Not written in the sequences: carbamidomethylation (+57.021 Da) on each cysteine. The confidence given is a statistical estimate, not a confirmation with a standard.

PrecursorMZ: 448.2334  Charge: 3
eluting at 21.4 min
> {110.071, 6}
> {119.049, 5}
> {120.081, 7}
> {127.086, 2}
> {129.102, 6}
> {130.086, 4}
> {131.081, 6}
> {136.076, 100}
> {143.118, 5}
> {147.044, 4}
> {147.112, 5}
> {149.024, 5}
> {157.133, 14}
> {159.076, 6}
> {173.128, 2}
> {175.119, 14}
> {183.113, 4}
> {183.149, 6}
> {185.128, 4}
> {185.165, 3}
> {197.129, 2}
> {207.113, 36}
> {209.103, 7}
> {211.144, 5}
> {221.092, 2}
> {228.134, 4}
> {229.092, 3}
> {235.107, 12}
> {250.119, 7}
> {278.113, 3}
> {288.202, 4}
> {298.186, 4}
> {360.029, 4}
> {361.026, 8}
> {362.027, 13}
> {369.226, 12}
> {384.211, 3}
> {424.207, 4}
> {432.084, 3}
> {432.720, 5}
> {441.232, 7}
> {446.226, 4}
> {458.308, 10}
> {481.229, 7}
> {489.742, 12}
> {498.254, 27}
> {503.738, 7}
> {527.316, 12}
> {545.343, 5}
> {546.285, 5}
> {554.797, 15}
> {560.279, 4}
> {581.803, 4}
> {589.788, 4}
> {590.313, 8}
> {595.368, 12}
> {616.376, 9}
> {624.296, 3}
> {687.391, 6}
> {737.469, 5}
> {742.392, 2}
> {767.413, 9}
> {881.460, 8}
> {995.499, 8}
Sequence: YAINNGDHGIIR
Match confidence: near certain, 99%
Elemental formula: C58H91N19O18 | Monoisotopic mass: 1341.6789 Da | Precursor mass error: -0.4 ppm | Share of listed intensity explained: 62% | Cleavages seen: 9 of 11 | Measured neutral mass: 1341.678 Da
Assignments: {"110.071": "imm(H)", "136.076": "imm(Y)", "157.133": "int. AI-CO", "175.119": "y1", "185.128": "int. AI", "207.113": "a2", "228.134": "int. IN", "229.092": "int. NN", "235.107": "b2", "288.202": "y2", "298.186": "y5 2+", "384.211": "y7 2+", "432.720": "y8-NH3 2+", "441.232": "y8 2+", "458.308": "y4", "489.742": "y9-NH3 2+", "498.254": "y9 2+", "546.285": "y10-NH3 2+", "554.797": "y10 2+", "581.803": "y11-NH3 2+", "590.313": "y11 2+", "595.368": "y5", "767.413": "y7", "881.460": "y8", "995.499": "y9"}

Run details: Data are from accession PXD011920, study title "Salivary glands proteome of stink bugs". Conditions of this sample: material: salivary glands (mature females); extract: soluble protein, trypsin digest. The sample was digested using trypsin. The measurements were made on Q Exactive Plus.